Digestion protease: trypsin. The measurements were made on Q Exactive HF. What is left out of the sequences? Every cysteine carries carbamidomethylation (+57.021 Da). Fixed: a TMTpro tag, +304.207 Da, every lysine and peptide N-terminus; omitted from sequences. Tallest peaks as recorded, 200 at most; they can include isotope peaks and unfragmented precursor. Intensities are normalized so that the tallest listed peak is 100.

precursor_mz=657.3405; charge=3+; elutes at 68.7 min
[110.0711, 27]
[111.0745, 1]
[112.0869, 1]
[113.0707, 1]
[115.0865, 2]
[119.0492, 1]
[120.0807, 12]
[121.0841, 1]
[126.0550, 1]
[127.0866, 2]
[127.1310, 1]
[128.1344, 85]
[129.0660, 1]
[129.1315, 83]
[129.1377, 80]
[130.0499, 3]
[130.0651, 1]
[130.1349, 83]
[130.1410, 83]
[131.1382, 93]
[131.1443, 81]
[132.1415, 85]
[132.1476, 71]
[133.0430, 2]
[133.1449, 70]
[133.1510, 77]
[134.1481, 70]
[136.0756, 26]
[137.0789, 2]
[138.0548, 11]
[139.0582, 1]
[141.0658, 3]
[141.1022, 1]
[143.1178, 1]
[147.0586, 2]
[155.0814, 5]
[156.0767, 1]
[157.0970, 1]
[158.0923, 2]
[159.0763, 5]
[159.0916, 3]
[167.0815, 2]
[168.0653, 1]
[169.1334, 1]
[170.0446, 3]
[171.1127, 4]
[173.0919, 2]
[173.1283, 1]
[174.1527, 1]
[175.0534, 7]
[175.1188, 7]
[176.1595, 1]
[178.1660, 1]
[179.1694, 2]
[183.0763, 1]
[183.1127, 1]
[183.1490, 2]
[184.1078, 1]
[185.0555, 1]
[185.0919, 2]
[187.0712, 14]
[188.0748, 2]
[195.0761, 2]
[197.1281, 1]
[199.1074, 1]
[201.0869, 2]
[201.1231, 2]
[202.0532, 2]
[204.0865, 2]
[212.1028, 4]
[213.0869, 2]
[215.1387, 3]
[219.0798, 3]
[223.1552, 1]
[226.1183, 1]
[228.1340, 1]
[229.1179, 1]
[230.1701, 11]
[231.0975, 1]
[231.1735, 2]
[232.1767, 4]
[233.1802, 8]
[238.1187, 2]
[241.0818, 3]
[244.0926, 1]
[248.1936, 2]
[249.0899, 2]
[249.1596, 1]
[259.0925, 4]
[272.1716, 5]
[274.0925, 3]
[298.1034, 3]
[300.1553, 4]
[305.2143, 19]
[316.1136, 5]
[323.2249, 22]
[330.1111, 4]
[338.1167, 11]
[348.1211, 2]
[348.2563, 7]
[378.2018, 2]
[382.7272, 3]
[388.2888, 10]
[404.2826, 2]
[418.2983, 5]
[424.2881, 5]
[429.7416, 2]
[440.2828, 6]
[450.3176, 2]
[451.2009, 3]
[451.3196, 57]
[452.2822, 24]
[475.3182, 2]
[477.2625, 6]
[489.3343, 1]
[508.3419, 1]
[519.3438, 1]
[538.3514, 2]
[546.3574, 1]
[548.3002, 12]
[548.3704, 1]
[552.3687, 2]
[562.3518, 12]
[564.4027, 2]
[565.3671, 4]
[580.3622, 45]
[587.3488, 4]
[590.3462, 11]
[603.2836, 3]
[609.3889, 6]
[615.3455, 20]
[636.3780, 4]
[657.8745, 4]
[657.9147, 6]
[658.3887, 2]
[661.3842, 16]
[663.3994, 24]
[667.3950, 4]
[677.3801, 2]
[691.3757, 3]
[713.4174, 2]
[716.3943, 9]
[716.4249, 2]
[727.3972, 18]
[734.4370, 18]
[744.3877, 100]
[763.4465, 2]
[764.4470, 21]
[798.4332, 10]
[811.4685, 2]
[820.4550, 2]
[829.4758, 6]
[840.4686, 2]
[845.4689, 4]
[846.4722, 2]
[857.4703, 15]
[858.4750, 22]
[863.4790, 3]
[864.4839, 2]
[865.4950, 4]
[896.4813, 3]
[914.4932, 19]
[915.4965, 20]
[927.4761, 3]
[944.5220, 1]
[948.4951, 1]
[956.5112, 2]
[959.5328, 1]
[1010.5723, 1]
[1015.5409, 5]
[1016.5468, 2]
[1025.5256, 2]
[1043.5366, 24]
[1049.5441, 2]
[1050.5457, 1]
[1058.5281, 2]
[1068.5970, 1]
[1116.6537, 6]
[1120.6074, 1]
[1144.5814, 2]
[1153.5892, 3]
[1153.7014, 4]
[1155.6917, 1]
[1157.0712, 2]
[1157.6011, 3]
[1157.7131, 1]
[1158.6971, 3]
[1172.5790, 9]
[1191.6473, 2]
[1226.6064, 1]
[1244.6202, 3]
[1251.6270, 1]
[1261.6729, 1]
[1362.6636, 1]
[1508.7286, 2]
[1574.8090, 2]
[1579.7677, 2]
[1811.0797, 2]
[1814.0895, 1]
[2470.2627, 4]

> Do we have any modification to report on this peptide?
Yes, specifically oxidation on M9.

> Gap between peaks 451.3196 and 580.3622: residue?
Measured gap 129.0426 versus residue mass 129.0426: a match to glutamate (E).

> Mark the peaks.
mz,ion
744.3877,b3
131.1382,reporter
132.1415,reporter
128.1344,reporter
130.1410,reporter
129.1315,reporter
130.1349,reporter
131.1443,reporter
129.1377,reporter
133.1510,reporter
132.1476,reporter
133.1449,reporter
134.1481,reporter
451.3196,y1
580.3622,y2
136.0756,imm(Y)
663.3994,y3-CH4SO
452.2822,b1
1043.5366,b6
615.3455,b2
915.4965,b5 isotope
914.4932,b5
305.2143,cleaved tag
727.3972,y3
734.4370,y4-CH4SO
857.4703,b4
187.0712,int(GE)
562.3518,y2-H2O
120.0807,imm(F)
798.4332,y4
1172.5790,b7
716.3943,a3
829.4758,a4
1015.5409,a6
159.0763,int(GE-CO)
316.1136,int(GEE)
424.2881,a1
587.3488,a2
171.1127,int(LG)
300.1553,int(ELG)
259.0925,int(EE)
330.1111,int(EAM(+15.99)-H2O)
219.0798,int(AM(+15.99))
241.0818,int(EE-H2O)
927.4761,y5
298.1034,int(GEE-H2O)
896.4813,b5-H2O
863.4790,y5-CH4SO
173.0919,int(EA-CO)
864.4839,y5-CH4SO isotope
1049.5441,y7-CH4SO
1144.5814,a7
1025.5256,b6-H2O
1016.5468,a6 isotope
348.1211,int(EAM(+15.99))
137.0789,imm(Y) isotope
188.0748,int(GE) isotope
201.0869,int(EA)
127.1310,reporter
143.1178,int(LG-CO)
231.0975,int(EE-CO)
121.0841,imm(F) isotope
183.0763,int(EA-H2O)
1050.5457,y7-CH4SO isotope

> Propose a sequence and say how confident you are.
1. FYELGEEAM(+15.99)EK [99%]